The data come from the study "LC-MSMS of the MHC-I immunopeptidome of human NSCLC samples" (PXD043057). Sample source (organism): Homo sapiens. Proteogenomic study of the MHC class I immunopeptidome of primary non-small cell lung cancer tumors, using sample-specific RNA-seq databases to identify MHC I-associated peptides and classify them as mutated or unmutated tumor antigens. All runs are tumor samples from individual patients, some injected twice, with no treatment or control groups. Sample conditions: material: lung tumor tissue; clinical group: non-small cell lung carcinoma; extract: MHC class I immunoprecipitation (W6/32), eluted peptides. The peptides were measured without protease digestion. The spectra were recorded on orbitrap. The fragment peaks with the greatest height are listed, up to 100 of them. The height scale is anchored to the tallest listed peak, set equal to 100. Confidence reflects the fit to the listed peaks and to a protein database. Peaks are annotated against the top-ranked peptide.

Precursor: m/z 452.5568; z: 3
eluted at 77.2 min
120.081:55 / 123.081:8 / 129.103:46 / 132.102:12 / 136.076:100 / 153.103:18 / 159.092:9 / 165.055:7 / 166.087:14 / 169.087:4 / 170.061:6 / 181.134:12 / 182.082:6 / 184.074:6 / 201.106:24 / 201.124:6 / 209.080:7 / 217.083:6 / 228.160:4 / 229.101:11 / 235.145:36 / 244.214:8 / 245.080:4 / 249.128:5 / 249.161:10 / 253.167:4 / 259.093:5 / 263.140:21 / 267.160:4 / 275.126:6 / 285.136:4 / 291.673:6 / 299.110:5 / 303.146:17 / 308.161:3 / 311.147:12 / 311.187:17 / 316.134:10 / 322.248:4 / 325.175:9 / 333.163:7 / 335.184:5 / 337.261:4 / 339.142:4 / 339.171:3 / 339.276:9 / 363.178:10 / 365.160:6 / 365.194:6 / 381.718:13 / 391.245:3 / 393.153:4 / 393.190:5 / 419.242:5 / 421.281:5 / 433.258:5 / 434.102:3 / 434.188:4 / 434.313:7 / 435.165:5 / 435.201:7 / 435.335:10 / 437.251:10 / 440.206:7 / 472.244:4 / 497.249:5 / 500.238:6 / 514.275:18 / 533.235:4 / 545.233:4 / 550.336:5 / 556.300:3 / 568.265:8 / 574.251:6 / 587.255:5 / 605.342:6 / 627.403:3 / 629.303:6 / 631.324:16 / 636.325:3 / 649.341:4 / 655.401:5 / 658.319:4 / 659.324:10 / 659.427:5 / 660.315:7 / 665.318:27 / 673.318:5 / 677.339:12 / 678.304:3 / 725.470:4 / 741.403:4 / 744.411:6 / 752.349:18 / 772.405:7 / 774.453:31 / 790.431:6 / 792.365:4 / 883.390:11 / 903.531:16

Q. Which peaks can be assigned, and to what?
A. {"y1 +F": 166.09, "y2 +H": 303.15, "y3 +H": 440.21, "y5 +GA": 568.27, "y6 +P": 665.32, "y6^2+": 333.16, "y7 +S": 752.35, "y8 +M": 883.39, "b2 +VY": 263.14, "y2-18": 285.14, "a2": 235.15, "internal-PMS": 316.13, "internal-PGAH": 363.18, "internal-PGAHH": 500.24, "immonium F": 120.08, "immonium Y": 136.08}

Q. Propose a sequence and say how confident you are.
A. VYIPMSPGAHHF 0.99